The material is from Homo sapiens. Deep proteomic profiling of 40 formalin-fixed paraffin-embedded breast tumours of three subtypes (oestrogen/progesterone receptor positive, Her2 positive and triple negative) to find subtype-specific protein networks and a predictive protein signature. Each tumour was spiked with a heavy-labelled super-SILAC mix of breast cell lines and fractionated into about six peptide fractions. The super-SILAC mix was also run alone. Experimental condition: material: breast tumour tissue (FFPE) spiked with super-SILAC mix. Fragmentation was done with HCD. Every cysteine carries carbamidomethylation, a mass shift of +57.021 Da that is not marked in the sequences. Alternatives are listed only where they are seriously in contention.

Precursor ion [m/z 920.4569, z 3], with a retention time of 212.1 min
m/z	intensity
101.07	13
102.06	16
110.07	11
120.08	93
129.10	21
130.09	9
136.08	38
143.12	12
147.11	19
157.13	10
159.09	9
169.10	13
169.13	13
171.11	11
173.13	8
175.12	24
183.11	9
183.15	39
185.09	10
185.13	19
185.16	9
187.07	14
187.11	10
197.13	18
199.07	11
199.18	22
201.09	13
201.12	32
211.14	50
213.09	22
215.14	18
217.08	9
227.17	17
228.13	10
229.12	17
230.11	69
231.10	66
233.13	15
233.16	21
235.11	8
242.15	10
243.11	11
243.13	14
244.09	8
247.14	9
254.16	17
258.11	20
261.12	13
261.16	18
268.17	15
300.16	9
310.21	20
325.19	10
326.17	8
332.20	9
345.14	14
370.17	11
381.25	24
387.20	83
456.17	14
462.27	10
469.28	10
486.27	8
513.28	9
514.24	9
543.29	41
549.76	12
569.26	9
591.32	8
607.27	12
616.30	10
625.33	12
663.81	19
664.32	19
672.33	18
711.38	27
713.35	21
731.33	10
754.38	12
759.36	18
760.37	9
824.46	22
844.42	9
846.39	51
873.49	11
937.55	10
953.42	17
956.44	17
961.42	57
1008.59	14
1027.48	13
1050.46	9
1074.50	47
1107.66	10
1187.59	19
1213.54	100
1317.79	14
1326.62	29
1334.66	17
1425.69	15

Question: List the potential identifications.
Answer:
1. YPPPAVESDAADIVFLIDSSEGVRPD (confidence 99%)

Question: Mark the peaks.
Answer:
immonium E 102.06
immonium F 120.08
immonium Y 136.08
internal AV-CO 143.12
internal PA 169.10
internal AV 171.11
internal DA 187.07
internal ES-H2O 199.07
internal LI-CO 199.18
internal VE-CO 201.12
y2-H2O 213.09
internal ES 217.08
internal LI 227.17
internal VE 229.12
y2 231.10
a2 233.13
internal FL-CO 233.16
internal VF 247.14
internal RP 254.16
internal DAA 258.11
b2 261.12
internal FL 261.16
internal PAV 268.17
internal AVE 300.16
internal SDAA 345.14
y3-NH3 370.17
y3 387.20
internal PPPAV 462.27
y4 486.27
y5 543.29
internal PPPAVE 591.32
b6 625.33
y6 672.33
b7 754.38
y7 759.36
y8 846.39
b9 956.44
y9 961.42
b10 1027.48
y10 1074.50
y11 1187.59
b12 1213.54
b13 1326.62
y12 1334.66
b14 1425.69

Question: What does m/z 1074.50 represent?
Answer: m/z 1074.50 is identified as y10, representing the last 10 residues (IDSSEGVRPD), charge 1+.

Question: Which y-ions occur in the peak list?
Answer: y2, y3, y4, y5, y6, y7, y8, y9, y10, y11 and y12.